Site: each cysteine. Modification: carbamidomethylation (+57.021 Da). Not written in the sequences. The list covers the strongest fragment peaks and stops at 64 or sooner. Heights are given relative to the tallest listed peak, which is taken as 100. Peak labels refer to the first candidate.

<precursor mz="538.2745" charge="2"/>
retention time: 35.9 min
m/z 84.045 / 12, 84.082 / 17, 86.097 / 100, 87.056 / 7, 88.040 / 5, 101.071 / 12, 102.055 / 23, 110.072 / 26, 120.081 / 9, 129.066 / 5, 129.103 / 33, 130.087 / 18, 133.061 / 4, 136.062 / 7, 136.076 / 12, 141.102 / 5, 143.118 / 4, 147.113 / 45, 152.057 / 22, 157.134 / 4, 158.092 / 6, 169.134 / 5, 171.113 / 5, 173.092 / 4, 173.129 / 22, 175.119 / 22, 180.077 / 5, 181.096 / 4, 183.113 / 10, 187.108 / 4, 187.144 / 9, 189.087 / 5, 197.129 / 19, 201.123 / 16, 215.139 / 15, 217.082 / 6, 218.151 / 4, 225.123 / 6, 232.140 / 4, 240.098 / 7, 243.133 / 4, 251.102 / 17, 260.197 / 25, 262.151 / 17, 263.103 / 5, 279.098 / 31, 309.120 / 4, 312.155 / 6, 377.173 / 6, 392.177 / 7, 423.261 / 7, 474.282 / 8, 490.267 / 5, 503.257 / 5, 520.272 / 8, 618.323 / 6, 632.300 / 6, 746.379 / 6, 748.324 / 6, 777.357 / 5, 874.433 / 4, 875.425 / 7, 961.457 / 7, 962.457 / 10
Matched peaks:
y1 +R 175.12
y2 +S 262.15
y3 +D 377.17
y4 +L 490.27
y5 +Q 618.32
y6 +Q 746.38
y7 +E 875.43
y8 +S 962.46
b2 +LS 201.12
y1-NH3 158.09
b2-H2O 183.11
b3-H2O 312.16
a2 173.13
immonium E-H2O 84.05
immonium L/I 86.10
immonium D 88.04
immonium Q 101.07
immonium E 102.06
First choice: LSEQQLDSR
How sure: near certain, 99%
Molecular formula: C43H74N14O18
Intensity explained: 38%
Source protein: Sorting nexin-27 (snx-27, Q93566)
Protein positions: 233-241
Protein's organism: Caenorhabditis elegans

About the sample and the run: The study covers Caenorhabditis elegans and Homo sapiens. enzyme=trypsin. Instrument: Q Exactive HF, HCD.